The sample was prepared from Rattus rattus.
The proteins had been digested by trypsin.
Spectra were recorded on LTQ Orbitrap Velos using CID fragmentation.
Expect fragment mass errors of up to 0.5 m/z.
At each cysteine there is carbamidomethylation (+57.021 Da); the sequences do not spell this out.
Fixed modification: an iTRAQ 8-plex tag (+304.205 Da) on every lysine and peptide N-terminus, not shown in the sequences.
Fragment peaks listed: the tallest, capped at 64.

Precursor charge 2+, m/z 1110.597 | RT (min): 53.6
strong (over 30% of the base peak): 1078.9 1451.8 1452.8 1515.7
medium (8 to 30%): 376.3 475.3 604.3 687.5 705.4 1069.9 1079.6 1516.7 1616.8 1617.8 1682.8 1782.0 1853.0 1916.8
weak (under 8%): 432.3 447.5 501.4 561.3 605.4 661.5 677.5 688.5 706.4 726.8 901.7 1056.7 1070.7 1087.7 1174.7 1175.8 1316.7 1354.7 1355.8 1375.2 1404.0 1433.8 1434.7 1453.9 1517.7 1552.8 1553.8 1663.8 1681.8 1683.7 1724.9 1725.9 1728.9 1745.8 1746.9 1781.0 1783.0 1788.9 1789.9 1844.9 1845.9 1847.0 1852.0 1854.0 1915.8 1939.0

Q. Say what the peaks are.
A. 376.3 b(1) | 432.3 y(4) | 475.3 b(2) | 561.3 y(5) | 604.3 b(3) | 605.4 b(3) isotope | 661.5 y(12)^2 | 677.5 a(4) | 687.5 b(4)-18 | 688.5 b(4)-18 isotope | 705.4 b(4) | 706.4 b(4) isotope | 1087.7 y(10) | 1174.7 y(11) | 1175.8 y(11) isotope | 1433.8 b(11) | 1515.7 y(14) | 1516.7 y(14) isotope | 1616.8 y(15) | 1617.8 y(15) isotope | 1728.9 y(16)-17 | 1745.8 y(16) | 1746.9 y(16) isotope | 1788.9 b(14) | 1789.9 b(14) isotope | 1844.9 y(17) | 1845.9 b(15) | 1847.0 b(15) isotope

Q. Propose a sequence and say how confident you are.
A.
1) AVETPPM[+15.9949]SSVNLLEGLSR [99%]

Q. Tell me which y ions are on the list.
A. y4, y5, y10, y11, y12, y14, y15, y16 and y17.

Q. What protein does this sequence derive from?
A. GTPase activating protein and VPS9 domains 1 (Gapvd1, A0A8I5Y674, Rattus norvegicus), residues 387 to 404.